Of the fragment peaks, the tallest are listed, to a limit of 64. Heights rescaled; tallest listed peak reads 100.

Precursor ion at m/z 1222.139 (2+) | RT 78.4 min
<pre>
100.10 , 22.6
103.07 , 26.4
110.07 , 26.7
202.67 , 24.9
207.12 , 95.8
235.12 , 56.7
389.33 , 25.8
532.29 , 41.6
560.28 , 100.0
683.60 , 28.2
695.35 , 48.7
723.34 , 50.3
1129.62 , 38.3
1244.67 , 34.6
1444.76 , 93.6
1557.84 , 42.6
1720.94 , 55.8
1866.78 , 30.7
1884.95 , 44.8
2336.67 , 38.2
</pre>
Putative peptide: (pyro)-QTIPHYYLSIDVNMGEVLLVR
Match confidence: 0.90
Modifications: cyclisation to pyroglutamate on the N-terminus
Calculated mass: 2442.2617 Da
Share of listed intensity explained: 69%
Cleavages seen: 6 of 20
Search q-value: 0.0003
Observed mass: 2442.263 Da
Order taken from the database: Q1-H5, S9-I10, V12-R21
Interpreted peaks: 1129.62 (y10); 1244.67 (y11); 1444.76 (y13); 1557.84 (y14); 1720.94 (y15); 560.28 (b5); 723.34 (b6); 695.35 (a6); 207.12 (internal-PH-CO); 235.12 (internal-PH); 110.07 (imm. H)

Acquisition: Species: Homo sapiens. Experimental condition: run type: fraction series; material: kidney cortex biopsy, pooled; fraction: gel slice 11. Digestion: trypsin. Measured on Q Exactive HF.